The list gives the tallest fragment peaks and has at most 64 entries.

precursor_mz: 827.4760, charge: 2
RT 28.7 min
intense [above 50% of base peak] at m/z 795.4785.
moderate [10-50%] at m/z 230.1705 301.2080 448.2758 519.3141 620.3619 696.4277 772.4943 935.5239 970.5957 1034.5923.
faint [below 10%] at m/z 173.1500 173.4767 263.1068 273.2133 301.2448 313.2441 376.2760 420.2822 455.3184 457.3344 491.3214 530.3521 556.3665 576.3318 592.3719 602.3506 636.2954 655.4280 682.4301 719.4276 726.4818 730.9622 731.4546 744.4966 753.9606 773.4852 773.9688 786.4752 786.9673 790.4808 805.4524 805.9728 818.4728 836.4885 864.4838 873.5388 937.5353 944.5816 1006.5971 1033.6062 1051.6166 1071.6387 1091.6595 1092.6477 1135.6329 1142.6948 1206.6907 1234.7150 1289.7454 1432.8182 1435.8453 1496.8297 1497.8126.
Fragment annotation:
263.11,y2 +PM(+15.99)
719.43,y4 +VK(+229.16)
790.48,y5 +A
937.54,y6 +F
1135.63,y8 +TP
1206.69,y9 +A
301.21,b1 +(+229.16)-A
448.28,b2 +F
519.31,b3 +A
620.36,b4 +T
864.48,b6 +PF
935.52,b7 +A
1034.59,b8 +V
696.43,b9(2+) +K(+229.16)
556.37,y3-CH4SO
873.54,y6-CH4SO
970.60,y7-CH4SO
1071.64,y8-CH4SO
1289.75,y10-CH4SO
602.35,b4-H2O
273.21,a1
420.28,a2
491.32,a3
836.49,a6
1006.60,a8
795.48,parent-CH4SO(2+)
818.47,parent-H2O(2+)
772.49,int(PFAVK(+229.16))
230.17,cleaved tag
Call: (+229.16)-AFATPFAVK(+229.16)PM(+15.99)
Reliability: likely, 80%
Other possibilities: (+229.16)-AFATPFAVK(+229.16)P(+15.99)M - unlikely, 15%
Same sequence; the site is what is uncertain.

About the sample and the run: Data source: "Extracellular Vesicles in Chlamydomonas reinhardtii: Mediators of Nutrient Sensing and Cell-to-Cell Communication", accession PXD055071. Taxon: Chlamydomonas reinhardtii. Experimental condition: material: extracellular vesicles from culture medium. Peptides were produced with trypsin as the protease. Instrument used: Orbitrap Fusion. Fragmentation used: HCD.